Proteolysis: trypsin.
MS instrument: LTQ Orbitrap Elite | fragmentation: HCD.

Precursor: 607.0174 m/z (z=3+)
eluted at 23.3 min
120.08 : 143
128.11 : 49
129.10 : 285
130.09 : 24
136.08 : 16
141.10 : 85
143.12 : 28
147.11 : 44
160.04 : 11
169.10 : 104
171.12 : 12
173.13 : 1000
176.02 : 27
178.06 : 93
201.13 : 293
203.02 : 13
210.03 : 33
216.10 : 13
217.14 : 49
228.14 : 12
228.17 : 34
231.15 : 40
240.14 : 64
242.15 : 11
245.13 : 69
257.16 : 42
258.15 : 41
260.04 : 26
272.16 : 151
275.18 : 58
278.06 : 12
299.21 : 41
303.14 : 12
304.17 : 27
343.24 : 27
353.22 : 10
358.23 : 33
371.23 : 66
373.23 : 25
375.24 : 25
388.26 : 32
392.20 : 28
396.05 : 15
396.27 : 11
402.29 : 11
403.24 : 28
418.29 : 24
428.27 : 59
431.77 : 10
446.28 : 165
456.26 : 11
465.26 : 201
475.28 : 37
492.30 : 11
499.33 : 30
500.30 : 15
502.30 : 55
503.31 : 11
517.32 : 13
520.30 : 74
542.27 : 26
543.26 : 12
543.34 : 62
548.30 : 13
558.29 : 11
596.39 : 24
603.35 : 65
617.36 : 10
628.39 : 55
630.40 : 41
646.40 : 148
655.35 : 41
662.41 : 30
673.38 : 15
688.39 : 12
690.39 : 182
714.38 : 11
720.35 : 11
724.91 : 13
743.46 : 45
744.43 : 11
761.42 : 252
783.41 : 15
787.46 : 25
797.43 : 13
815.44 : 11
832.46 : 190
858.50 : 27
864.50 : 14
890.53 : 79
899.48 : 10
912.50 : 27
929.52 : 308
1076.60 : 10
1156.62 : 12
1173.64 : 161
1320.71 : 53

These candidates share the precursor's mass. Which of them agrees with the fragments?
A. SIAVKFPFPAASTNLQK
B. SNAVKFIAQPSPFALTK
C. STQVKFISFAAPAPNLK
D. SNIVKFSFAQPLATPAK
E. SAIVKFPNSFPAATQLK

A
For the b and y ions, the match counts are 20 for A, 1 for B, 1 for C, 1 for D and 10 for E.

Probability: 90%
Marked peaks: 147.11 (y1+), 275.18 (y2+), 388.26 (y3+), 502.30 (y4+), 603.35 (y5+), 690.39 (y6+), 761.42 (y7+), 832.46 (y8+), 929.52 (y9+), 465.26 (y9++), 1173.64 (y11+), 1320.71 (y12+), 724.91 (y13++), 201.13 (b2+), 272.16 (b3+), 371.23 (b4+), 499.33 (b5+), 646.40 (b6+), 743.46 (b7+), 890.53 (b8+), 129.10 (y1-H2O+), 130.09 (y1-NH3+), 257.16 (y2-H2O+), 258.15 (y2-NH3+), 815.44 (y8-NH3+), 456.26 (y9-H2O++), 1156.62 (y11-NH3+), 353.22 (b4-H2O+), 628.39 (b6-H2O+), 173.13 (a2+), 343.24 (a4+), 141.10 (int(PA-CO)), 143.12 (int(AV-CO)), 169.10 (int(PA)), 171.12 (int(AV)), 216.10 (int(TN)), 217.14 (int(FP-CO)), 228.14 (int(NL)), 228.17 (int(VK)), 240.14 (int(PAA)), 242.15 (int(LQ)), 245.13 (int(FP)), 299.21 (int(AVK)), 303.14 (int(STN)), 373.23 (int(KFP)), 375.24 (int(VKF)), 392.20 (int(FPF)), 446.28 (int(AVKF)), 520.30 (int(KFPF)), 542.27 (int(PAASTN)), 120.08 (imm. F)